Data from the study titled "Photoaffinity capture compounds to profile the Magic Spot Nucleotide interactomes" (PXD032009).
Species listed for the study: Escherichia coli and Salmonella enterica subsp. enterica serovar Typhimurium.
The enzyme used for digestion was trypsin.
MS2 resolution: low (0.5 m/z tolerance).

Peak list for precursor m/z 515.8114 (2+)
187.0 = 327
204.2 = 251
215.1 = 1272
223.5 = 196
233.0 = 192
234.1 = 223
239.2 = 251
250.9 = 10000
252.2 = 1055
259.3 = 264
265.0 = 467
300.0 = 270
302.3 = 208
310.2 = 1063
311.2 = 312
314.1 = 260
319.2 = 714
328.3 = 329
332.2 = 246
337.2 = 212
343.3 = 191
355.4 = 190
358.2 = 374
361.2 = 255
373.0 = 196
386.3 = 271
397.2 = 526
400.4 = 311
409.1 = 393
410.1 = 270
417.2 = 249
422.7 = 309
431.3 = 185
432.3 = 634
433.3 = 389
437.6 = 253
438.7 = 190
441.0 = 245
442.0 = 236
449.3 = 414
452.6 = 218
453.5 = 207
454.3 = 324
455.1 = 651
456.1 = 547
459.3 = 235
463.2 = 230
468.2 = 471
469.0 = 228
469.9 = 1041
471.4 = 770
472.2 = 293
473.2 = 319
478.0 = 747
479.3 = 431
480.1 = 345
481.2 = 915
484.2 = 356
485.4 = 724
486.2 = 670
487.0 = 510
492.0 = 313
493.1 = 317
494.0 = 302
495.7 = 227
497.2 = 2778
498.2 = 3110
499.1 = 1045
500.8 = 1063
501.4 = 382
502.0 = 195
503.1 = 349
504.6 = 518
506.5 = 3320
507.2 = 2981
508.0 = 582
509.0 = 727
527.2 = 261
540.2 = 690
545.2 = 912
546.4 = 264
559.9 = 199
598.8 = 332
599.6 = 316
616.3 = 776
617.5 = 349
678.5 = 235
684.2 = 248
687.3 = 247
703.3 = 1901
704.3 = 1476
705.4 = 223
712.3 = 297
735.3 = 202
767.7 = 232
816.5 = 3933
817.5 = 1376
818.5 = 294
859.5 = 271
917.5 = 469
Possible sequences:
* ITISLLDAGK [confident, 98%]
Molecular formula: C46H83N11O15
Theoretical neutral mass: 1029.6070 Da
Bond coverage: 6 of 9
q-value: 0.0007
Protein: Peptidase domain-containing ABC transporter (G4D32_003762, A0A731MHQ4)
Measured neutral mass: 1029.608 Da
Order not shown by the fragments: L6-A8, G9-K10
Assignments: 204.2 y2 | 215.1 b2 | 252.2 y5++ | 310.2 b3-H2O | 328.3 b3 | 397.2 b4-H2O | 506.5 prec-H2O++ | 616.3 y6 | 617.5 y6 13C | 703.3 y7 | 816.5 y8 | 817.5 y8 13C | 917.5 y9